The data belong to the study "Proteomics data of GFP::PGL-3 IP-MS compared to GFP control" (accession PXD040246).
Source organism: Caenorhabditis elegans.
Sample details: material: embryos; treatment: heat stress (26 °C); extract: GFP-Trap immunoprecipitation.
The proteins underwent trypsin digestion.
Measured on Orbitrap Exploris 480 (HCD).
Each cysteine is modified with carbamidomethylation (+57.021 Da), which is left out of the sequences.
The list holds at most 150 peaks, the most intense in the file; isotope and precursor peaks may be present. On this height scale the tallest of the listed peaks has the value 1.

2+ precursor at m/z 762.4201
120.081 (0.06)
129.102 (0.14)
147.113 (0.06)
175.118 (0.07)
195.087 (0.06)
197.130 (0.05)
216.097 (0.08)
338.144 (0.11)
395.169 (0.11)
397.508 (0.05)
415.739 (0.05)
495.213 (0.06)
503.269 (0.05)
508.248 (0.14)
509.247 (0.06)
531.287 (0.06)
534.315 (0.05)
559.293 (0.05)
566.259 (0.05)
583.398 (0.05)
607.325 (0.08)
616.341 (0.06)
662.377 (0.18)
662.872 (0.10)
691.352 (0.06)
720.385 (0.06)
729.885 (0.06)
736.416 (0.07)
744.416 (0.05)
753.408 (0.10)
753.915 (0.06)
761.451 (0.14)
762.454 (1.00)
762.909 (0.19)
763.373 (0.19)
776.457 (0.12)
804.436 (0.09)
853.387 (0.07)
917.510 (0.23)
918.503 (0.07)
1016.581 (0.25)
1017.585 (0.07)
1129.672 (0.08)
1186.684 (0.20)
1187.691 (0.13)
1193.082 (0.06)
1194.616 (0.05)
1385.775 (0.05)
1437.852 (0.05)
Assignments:
mz,ion
175.118,y(1)
691.352,y(6)
804.436,y(7)
917.510,y(8)
1016.581,y(9)
1129.672,y(10)
1186.684,y(11)
662.377,y(12)^2
338.144,b(3)
395.169,b(4)
508.248,b(5)
607.325,b(6)
559.293,y(5)-H2O
753.408,precursor-H2O^2
195.087,internal-HG
120.081,imm(F)
509.247,b(5) isotope
753.915,precursor-H2O^2 isotope
1017.585,y(9) isotope
1187.691,y(11) isotope
Matches:
- EAHGLVLINPTGFR (firm, 99%)
Modifications: none
Molecular formula: C69H110N20O19
Theoretical neutral mass: 1522.8256 Da
Mass error: +0.0 ppm
Intensity explained: 41%
Organism: Caenorhabditis elegans
Observed mass: 1522.826 Da
Order not fixed by the main ion series: E1-A2, N9-F13